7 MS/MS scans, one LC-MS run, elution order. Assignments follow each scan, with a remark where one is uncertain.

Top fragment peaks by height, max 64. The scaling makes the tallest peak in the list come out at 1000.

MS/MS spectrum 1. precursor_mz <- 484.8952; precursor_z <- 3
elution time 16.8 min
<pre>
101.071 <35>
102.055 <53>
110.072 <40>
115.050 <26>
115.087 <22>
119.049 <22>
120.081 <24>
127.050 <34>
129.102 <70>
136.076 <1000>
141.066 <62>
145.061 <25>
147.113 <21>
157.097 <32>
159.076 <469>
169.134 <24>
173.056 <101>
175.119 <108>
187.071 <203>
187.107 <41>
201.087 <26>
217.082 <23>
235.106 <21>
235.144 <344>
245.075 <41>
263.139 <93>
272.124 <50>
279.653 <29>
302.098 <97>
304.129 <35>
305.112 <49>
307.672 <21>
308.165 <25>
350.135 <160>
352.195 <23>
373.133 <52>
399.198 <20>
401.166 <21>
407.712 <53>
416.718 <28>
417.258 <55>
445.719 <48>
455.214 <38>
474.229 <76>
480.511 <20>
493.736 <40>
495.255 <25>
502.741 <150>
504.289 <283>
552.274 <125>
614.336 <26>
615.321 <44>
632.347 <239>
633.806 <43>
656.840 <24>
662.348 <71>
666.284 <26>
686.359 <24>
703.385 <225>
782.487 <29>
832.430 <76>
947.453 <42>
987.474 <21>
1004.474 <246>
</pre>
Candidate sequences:
* DAYVGDEAQSK(gg)R (99%)
Error: -0.2 ppm; Neutral mass: 1451.664 Da
Interpreted peaks:
<pre>
101.071 <35> "immonium Q"
102.055 <53> "immonium E"
110.072 <40> "?"
115.050 <26> "?"
115.087 <22> "?"
119.049 <22> "?"
120.081 <24> "?"
127.050 <34> "?"
129.102 <70> "int VG-CO"
136.076 <1000> "immonium Y"
141.066 <62> "?"
145.061 <25> "int GD-CO"
147.113 <21> "?"
157.097 <32> "int VG"
159.076 <469> "a2"
169.134 <24> "?"
173.056 <101> "int GD"
175.119 <108> "y1"
187.071 <203> "b2"
187.107 <41> "?"
201.087 <26> "int EA"
217.082 <23> "int DE-CO"
235.106 <21> "int AY"
235.144 <344> "int YV-CO"
245.075 <41> "int DE"
263.139 <93> "int YV"
272.124 <50> "int VGD"
279.653 <29> "?"
302.098 <97> "int GDE"
304.129 <35> "?"
305.112 <49> "?"
307.672 <21> "y4-H2O²⁺"
308.165 <25> "y4-NH3²⁺"
350.135 <160> "b3"
352.195 <23> "y5²⁺"
373.133 <52> "int GDEA"
399.198 <20> "?"
401.166 <21> "int VGDE"
407.712 <53> "y6-H2O²⁺"
416.718 <28> "y6²⁺"
417.258 <55> "y2"
445.719 <48> "?"
455.214 <38> "?"
474.229 <76> "y7²⁺"
480.511 <20> "?"
493.736 <40> "y8-H2O²⁺"
495.255 <25> "?"
502.741 <150> "y8²⁺"
504.289 <283> "y3"
552.274 <125> "y9²⁺"
614.336 <26> "y4-H2O"
615.321 <44> "y4-NH3"
632.347 <239> "y4"
633.806 <43> "y10²⁺"
656.840 <24> "?"
662.348 <71> "?"
666.284 <26> "?"
686.359 <24> "y5-NH3"
703.385 <225> "y5"
782.487 <29> "?"
832.430 <76> "y6"
947.453 <42> "y7"
987.474 <21> "?"
1004.474 <246> "y8"
</pre>

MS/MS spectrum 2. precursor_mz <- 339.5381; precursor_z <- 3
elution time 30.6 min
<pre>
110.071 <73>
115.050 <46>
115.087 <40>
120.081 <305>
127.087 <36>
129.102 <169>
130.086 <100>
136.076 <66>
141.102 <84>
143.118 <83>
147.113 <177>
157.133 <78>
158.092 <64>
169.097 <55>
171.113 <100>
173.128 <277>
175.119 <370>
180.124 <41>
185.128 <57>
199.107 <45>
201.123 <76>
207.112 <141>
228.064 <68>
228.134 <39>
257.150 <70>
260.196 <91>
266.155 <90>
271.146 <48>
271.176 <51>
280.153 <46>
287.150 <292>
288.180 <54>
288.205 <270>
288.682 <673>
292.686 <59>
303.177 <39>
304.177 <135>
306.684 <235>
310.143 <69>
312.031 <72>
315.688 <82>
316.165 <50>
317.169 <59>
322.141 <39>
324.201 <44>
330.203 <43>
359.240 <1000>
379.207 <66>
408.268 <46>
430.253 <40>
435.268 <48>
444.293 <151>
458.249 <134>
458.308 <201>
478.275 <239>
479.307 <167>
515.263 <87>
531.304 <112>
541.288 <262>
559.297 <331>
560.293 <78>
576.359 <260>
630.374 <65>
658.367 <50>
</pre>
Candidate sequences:
* FRPGTVALR (99%)
Error: -0.2 ppm; Neutral mass: 1015.592 Da
Interpreted peaks:
<pre>
110.071 <73> "?"
115.050 <46> "?"
115.087 <40> "?"
120.081 <305> "immonium F"
127.087 <36> "?"
129.102 <169> "?"
130.086 <100> "?"
136.076 <66> "?"
141.102 <84> "?"
143.118 <83> "int VA-CO"
147.113 <177> "?"
157.133 <78> "int AL-CO"
158.092 <64> "y1-NH3"
169.097 <55> "?"
171.113 <100> "int VA"
173.128 <277> "int TV-CO"
175.119 <370> "y1"
180.124 <41> "y3²⁺"
185.128 <57> "int AL"
199.107 <45> "?"
201.123 <76> "int TV"
207.112 <141> "?"
228.064 <68> "?"
228.134 <39> "?"
257.150 <70> "?"
260.196 <91> "?"
266.155 <90> "?"
271.146 <48> "b5-H2O²⁺"
271.176 <51> "y2-NH3"
280.153 <46> "b5²⁺"
287.150 <292> "b2-NH3"
288.180 <54> "?"
288.205 <270> "y2"
288.682 <673> "?"
292.686 <59> "?"
303.177 <39> "?"
304.177 <135> "b2"
306.684 <235> "?"
310.143 <69> "?"
312.031 <72> "?"
315.688 <82> "?"
316.165 <50> "?"
317.169 <59> "?"
322.141 <39> "?"
324.201 <44> "?"
330.203 <43> "?"
359.240 <1000> "y3"
379.207 <66> "?"
408.268 <46> "?"
430.253 <40> "a4"
435.268 <48> "y8²⁺"
444.293 <151> "?"
458.249 <134> "b4"
458.308 <201> "y4"
478.275 <239> "?"
479.307 <167> "?"
515.263 <87> "?"
531.304 <112> "a5"
541.288 <262> "b5-H2O"
559.297 <331> "b5"
560.293 <78> "?"
576.359 <260> "?"
630.374 <65> "a6"
658.367 <50> "b6"
</pre>

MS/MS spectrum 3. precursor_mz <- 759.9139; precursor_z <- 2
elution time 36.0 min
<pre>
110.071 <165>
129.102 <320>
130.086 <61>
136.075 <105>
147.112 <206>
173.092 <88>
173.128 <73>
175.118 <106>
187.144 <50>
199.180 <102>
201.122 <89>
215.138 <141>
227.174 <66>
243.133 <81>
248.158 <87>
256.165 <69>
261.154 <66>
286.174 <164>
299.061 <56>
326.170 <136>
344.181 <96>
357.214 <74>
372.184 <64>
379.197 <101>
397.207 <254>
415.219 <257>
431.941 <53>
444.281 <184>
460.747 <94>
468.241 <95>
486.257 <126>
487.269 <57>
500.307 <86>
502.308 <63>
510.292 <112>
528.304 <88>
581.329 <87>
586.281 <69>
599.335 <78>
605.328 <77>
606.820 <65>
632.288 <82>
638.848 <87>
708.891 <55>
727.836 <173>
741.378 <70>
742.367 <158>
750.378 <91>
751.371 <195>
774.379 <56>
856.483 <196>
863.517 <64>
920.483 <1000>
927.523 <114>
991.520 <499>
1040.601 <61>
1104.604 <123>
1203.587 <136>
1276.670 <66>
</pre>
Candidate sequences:
* EITALAPSSM(ox)K(gg)IK (99%)
Error: +0.6 ppm; Neutral mass: 1517.813 Da
Interpreted peaks:
<pre>
110.071 <165> "?"
129.102 <320> "y1-H2O"
130.086 <61> "y1-NH3"
136.075 <105> "?"
147.112 <206> "y1"
173.092 <88> "int TA"
173.128 <73> "?"
175.118 <106> "?"
187.144 <50> "?"
199.180 <102> "?"
201.122 <89> "?"
215.138 <141> "a2"
227.174 <66> "?"
243.133 <81> "b2"
248.158 <87> "?"
256.165 <69> "int ALA"
261.154 <66> "?"
286.174 <164> "int ITA"
299.061 <56> "?"
326.170 <136> "b3-H2O"
344.181 <96> "b3"
357.214 <74> "int TALA"
372.184 <64> "?"
379.197 <101> "?"
397.207 <254> "b4-H2O"
415.219 <257> "b4"
431.941 <53> "?"
444.281 <184> "?"
460.747 <94> "y7²⁺"
468.241 <95> "?"
486.257 <126> "?"
487.269 <57> "?"
500.307 <86> "a5"
502.308 <63> "?"
510.292 <112> "b5-H2O"
528.304 <88> "b5"
581.329 <87> "b6-H2O"
586.281 <69> "?"
599.335 <78> "b6"
605.328 <77> "?"
606.820 <65> "?"
632.288 <82> "?"
638.848 <87> "y11²⁺"
708.891 <55> "?"
727.836 <173> "?"
741.378 <70> "?"
742.367 <158> "?"
750.378 <91> "?"
751.371 <195> "?"
774.379 <56> "int PSSM(ox)K(gg)I"
856.483 <196> "y7-CH4SO"
863.517 <64> "?"
920.483 <1000> "y7"
927.523 <114> "y8-CH4SO"
991.520 <499> "y8"
1040.601 <61> "y9-CH4SO"
1104.604 <123> "y9"
1203.587 <136> "?"
1276.670 <66> "?"
</pre>

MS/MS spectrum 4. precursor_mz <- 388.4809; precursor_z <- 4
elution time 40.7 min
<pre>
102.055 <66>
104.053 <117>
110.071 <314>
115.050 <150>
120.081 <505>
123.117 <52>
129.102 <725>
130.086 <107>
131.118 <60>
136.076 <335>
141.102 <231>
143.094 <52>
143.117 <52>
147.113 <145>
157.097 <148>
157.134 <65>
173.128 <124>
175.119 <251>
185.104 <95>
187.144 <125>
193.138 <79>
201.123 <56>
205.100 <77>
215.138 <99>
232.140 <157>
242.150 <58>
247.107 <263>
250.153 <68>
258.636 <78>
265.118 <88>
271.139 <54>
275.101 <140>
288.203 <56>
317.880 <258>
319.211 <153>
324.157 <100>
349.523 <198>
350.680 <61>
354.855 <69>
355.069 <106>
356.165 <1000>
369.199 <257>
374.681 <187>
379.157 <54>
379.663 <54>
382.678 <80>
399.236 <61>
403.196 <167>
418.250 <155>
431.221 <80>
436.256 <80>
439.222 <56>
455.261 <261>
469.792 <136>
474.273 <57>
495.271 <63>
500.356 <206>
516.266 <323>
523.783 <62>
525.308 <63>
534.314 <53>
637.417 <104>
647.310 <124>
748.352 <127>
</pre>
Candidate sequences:
* IQK(gg)ESTLHLVLR (45%)
* IQK(gg)ESTLHLVIR (45%)
Leucine and isoleucine cannot be told apart here.
Neutral mass: 1549.894 Da
Interpreted peaks for the first candidate:
<pre>
102.055 <66> "immonium E"
104.053 <117> "?"
110.071 <314> "immonium H"
115.050 <150> "?"
120.081 <505> "?"
123.117 <52> "?"
129.102 <725> "?"
130.086 <107> "?"
131.118 <60> "?"
136.076 <335> "?"
141.102 <231> "?"
143.094 <52> "?"
143.117 <52> "?"
147.113 <145> "?"
157.097 <148> "?"
157.134 <65> "?"
173.128 <124> "?"
175.119 <251> "y1"
185.104 <95> "?"
187.144 <125> "?"
193.138 <79> "?"
201.123 <56> "?"
205.100 <77> "?"
215.138 <99> "?"
232.140 <157> "?"
242.150 <58> "b2"
247.107 <263> "?"
250.153 <68> "?"
258.636 <78> "?"
265.118 <88> "?"
271.139 <54> "?"
275.101 <140> "?"
288.203 <56> "y2"
317.880 <258> "?"
319.211 <153> "y5²⁺"
324.157 <100> "?"
349.523 <198> "?"
350.680 <61> "?"
354.855 <69> "?"
355.069 <106> "?"
356.165 <1000> "?"
369.199 <257> "?"
374.681 <187> "?"
379.157 <54> "?"
379.663 <54> "?"
382.678 <80> "?"
399.236 <61> "?"
403.196 <167> "?"
418.250 <155> "?"
431.221 <80> "?"
436.256 <80> "?"
439.222 <56> "?"
455.261 <261> "?"
469.792 <136> "y8²⁺"
474.273 <57> "?"
495.271 <63> "?"
500.356 <206> "y4"
516.266 <323> "?"
523.783 <62> "?"
525.308 <63> "y9-H2O²⁺"
534.314 <53> "y9²⁺"
637.417 <104> "y5"
647.310 <124> "?"
748.352 <127> "?"
</pre>

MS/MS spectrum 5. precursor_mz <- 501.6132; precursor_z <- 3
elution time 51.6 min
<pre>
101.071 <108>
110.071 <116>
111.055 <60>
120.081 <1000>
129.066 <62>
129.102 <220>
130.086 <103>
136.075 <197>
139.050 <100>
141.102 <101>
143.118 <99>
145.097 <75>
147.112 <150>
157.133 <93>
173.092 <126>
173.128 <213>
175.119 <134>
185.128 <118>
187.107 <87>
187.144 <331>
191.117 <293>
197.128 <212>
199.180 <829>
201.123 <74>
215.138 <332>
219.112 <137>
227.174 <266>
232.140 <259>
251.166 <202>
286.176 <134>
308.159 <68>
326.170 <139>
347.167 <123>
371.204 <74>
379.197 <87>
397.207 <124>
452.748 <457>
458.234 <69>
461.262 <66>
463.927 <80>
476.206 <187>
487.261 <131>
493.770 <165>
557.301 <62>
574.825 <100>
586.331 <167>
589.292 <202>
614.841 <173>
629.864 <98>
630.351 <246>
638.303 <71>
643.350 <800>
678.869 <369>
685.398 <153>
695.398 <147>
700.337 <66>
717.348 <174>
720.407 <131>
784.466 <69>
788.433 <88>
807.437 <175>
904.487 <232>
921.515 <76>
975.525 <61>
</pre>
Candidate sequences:
* EITALAPSSMK(gg)IK (90%)
Error: +0.2 ppm; Neutral mass: 1501.818 Da
Interpreted peaks:
<pre>
101.071 <108> "?"
110.071 <116> "?"
111.055 <60> "?"
120.081 <1000> "?"
129.066 <62> "?"
129.102 <220> "y1-H2O"
130.086 <103> "y1-NH3"
136.075 <197> "?"
139.050 <100> "?"
141.102 <101> "?"
143.118 <99> "?"
145.097 <75> "?"
147.112 <150> "y1"
157.133 <93> "?"
173.092 <126> "?"
173.128 <213> "?"
175.119 <134> "?"
185.128 <118> "?"
187.107 <87> "?"
187.144 <331> "?"
191.117 <293> "?"
197.128 <212> "?"
199.180 <829> "?"
201.123 <74> "?"
215.138 <332> "a2"
219.112 <137> "?"
227.174 <266> "?"
232.140 <259> "?"
251.166 <202> "?"
286.176 <134> "?"
308.159 <68> "?"
326.170 <139> "b3-H2O"
347.167 <123> "?"
371.204 <74> "?"
379.197 <87> "?"
397.207 <124> "b4-H2O"
452.748 <457> "y7²⁺"
458.234 <69> "?"
461.262 <66> "?"
463.927 <80> "?"
476.206 <187> "?"
487.261 <131> "?"
493.770 <165> "?"
557.301 <62> "?"
574.825 <100> "?"
586.331 <167> "?"
589.292 <202> "?"
614.841 <173> "?"
629.864 <98> "?"
630.351 <246> "?"
638.303 <71> "?"
643.350 <800> "?"
678.869 <369> "?"
685.398 <153> "?"
695.398 <147> "?"
700.337 <66> "?"
717.348 <174> "?"
720.407 <131> "y5"
784.466 <69> "?"
788.433 <88> "?"
807.437 <175> "y6"
904.487 <232> "y7"
921.515 <76> "?"
975.525 <61> "y8"
</pre>
Likely co-fragmented peptide: ILQAGVHVVVGTPGR, charge 3, m/z 501.63; its peaks: y1 175.119, b2 227.174, y2 232.140, y5 487.261, y6 586.331, y7 685.398, y8 784.466

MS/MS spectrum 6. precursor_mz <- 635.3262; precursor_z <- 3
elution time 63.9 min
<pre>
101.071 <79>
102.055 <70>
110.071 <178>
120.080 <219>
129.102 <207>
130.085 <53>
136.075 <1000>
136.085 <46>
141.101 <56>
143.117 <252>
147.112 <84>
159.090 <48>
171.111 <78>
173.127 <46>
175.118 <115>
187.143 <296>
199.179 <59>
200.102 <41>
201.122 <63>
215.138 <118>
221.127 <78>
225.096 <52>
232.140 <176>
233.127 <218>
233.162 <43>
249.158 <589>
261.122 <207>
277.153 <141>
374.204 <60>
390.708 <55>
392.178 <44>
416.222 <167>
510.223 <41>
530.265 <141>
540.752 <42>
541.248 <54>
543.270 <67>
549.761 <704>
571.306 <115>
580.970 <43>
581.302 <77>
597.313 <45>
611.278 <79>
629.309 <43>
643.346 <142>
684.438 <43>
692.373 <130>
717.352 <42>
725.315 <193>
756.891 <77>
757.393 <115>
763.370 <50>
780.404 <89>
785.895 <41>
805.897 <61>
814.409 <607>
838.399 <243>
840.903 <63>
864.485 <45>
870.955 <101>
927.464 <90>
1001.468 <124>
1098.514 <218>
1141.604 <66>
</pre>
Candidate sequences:
* YLDEK(gg)TIFHLNPSGR (99%)
Error: -1.1 ppm; Neutral mass: 1902.957 Da
Interpreted peaks:
<pre>
101.071 <79> "?"
102.055 <70> "immonium E"
110.071 <178> "immonium H"
120.080 <219> "immonium F"
129.102 <207> "?"
130.085 <53> "?"
136.075 <1000> "immonium Y"
136.085 <46> "?"
141.101 <56> "?"
143.117 <252> "?"
147.112 <84> "?"
159.090 <48> "?"
171.111 <78> "?"
173.127 <46> "?"
175.118 <115> "y1"
187.143 <296> "int TI-CO"
199.179 <59> "?"
200.102 <41> "y4-NH3²⁺"
201.122 <63> "?"
215.138 <118> "int TI"
221.127 <78> "?"
225.096 <52> "?"
232.140 <176> "y2"
233.127 <218> "?"
233.162 <43> "?"
249.158 <589> "a2"
261.122 <207> "?"
277.153 <141> "b2"
374.204 <60> "?"
390.708 <55> "y7²⁺"
392.178 <44> "b3"
416.222 <167> "y4"
510.223 <41> "?"
530.265 <141> "y5"
540.752 <42> "?"
541.248 <54> "?"
543.270 <67> "?"
549.761 <704> "?"
571.306 <115> "y10²⁺"
580.970 <43> "y14³⁺"
581.302 <77> "y14³⁺ isotope"
597.313 <45> "?"
611.278 <79> "?"
629.309 <43> "?"
643.346 <142> "y6"
684.438 <43> "?"
692.373 <130> "y11²⁺"
717.352 <42> "?"
725.315 <193> "?"
756.891 <77> "y12²⁺"
757.393 <115> "y12²⁺ isotope"
763.370 <50> "?"
780.404 <89> "y7"
785.895 <41> "?"
805.897 <61> "y13-NH3²⁺"
814.409 <607> "y13²⁺"
838.399 <243> "?"
840.903 <63> "?"
864.485 <45> "?"
870.955 <101> "y14²⁺"
927.464 <90> "y8"
1001.468 <124> "?"
1098.514 <218> "?"
1141.604 <66> "y10"
</pre>

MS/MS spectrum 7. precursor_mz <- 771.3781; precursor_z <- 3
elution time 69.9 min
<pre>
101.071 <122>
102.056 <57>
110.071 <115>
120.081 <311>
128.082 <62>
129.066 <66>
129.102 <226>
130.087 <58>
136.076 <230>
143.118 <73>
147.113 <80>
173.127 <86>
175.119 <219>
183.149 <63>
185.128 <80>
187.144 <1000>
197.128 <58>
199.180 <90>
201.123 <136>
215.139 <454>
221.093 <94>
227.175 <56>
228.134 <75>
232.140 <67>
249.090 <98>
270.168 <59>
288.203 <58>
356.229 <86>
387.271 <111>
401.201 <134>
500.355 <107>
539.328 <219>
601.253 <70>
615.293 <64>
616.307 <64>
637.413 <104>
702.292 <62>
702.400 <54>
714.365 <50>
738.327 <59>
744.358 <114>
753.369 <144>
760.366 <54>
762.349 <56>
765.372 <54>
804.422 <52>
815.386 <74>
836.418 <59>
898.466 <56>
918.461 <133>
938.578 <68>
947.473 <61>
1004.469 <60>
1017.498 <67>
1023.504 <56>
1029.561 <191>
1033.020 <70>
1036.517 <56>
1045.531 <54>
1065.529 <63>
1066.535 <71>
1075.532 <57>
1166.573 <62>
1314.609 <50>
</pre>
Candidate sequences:
* M(ox)TPTKPM(ox)VVETFSEYPPLGR (80%)
Neutral mass: 2311.112 Da
Interpreted peaks:
<pre>
101.071 <122> "?"
102.056 <57> "immonium E"
110.071 <115> "?"
120.081 <311> "immonium F"
128.082 <62> "?"
129.066 <66> "?"
129.102 <226> "?"
130.087 <58> "?"
136.076 <230> "immonium Y"
143.118 <73> "?"
147.113 <80> "?"
173.127 <86> "?"
175.119 <219> "y1"
183.149 <63> "?"
185.128 <80> "?"
187.144 <1000> "?"
197.128 <58> "?"
199.180 <90> "?"
201.123 <136> "?"
215.139 <454> "?"
221.093 <94> "a2"
227.175 <56> "?"
228.134 <75> "?"
232.140 <67> "y2"
249.090 <98> "b2"
270.168 <59> "y5²⁺"
288.203 <58> "?"
356.229 <86> "?"
387.271 <111> "?"
401.201 <134> "?"
500.355 <107> "?"
539.328 <219> "y5"
601.253 <70> "?"
615.293 <64> "b11-H2O²⁺"
616.307 <64> "?"
637.413 <104> "?"
702.292 <62> "?"
702.400 <54> "y6"
714.365 <50> "?"
738.327 <59> "?"
744.358 <114> "?"
753.369 <144> "?"
760.366 <54> "?"
762.349 <56> "?"
765.372 <54> "prec-H2O³⁺"
804.422 <52> "?"
815.386 <74> "?"
836.418 <59> "?"
898.466 <56> "?"
918.461 <133> "y8"
938.578 <68> "?"
947.473 <61> "?"
1004.469 <60> "?"
1017.498 <67> "b9"
1023.504 <56> "y18-H2O²⁺"
1029.561 <191> "?"
1033.020 <70> "?"
1036.517 <56> "?"
1045.531 <54> "?"
1065.529 <63> "y9"
1066.535 <71> "y9 isotope"
1075.532 <57> "?"
1166.573 <62> "y10"
1314.609 <50> "?"
</pre>

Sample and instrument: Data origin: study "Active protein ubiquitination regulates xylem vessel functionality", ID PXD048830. Organism of origin: Arabidopsis thaliana. Urea lysis, filter-aided trypsin digestion, K-ε-GG immunoaffinity enrichment of ubiquitinated peptides, label-free; EASY-nLC 1200 C18 115 min gradient, Q Exactive Plus, data-dependent TOP15. Experimental condition: material: seedling; treatment: dexamethasone (DEX); dose: 10 uM; time: 6 h; medium: Murashige and Skoog medium; extract: ubiquitin remnant (K-ε-GG) peptide immunoprecipitation. Digest: trypsin. Instrument: Q Exactive Plus; fragmentation: HCD.